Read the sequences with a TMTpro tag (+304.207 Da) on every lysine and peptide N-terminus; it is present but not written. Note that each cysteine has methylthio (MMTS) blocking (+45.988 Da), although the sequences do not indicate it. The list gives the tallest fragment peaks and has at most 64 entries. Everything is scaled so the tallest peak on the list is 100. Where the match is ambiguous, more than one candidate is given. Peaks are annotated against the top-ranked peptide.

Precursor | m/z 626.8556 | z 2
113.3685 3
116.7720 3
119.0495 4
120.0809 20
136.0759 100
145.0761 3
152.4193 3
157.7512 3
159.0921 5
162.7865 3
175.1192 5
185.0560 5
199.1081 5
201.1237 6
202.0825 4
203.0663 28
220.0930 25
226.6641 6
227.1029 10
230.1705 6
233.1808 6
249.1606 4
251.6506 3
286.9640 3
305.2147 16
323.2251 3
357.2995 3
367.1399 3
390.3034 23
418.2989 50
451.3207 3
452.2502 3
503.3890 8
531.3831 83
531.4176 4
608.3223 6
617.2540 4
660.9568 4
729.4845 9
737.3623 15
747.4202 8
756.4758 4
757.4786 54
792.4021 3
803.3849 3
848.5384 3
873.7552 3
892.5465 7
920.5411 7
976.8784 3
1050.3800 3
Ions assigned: {"y2": 220.0930, "b1": 418.2989, "b2": 531.3831, "b4": 757.4786, "b5": 920.5411, "y2-H2O": 202.0825, "y2-NH3": 203.0663, "a1": 390.3034, "a2": 503.3890, "a4": 729.4845, "a5": 892.5465, "int(PE-CO)": 199.1081, "int(LS)": 201.1237, "int(PE)": 227.1029, "Y immonium": 136.0759, "intact tag": 305.2147}
Top candidate: ILPEYLSN
Confidence: probable, 95%
Modified residues: only the fixed ones
Calculated monoisotopic mass: 1251.7035 Da
Matched intensity: 72%
Bonds covered: 5 of 7
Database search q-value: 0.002
Organism: Homo sapiens
Precursor neutral mass: 1251.697 Da
Specificity: one end was not made by the enzyme
Residues the ladder does not order: P3-E4, S7-N8

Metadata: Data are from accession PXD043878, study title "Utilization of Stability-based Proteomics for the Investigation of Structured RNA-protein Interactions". Material from Homo sapiens was analysed. Sample conditions: strain: LNCaP; material: nuclear lysate. Cleavage enzyme: trypsin. The measurements used Orbitrap Exploris 480 as the mass spectrometer and HCD for fragmentation.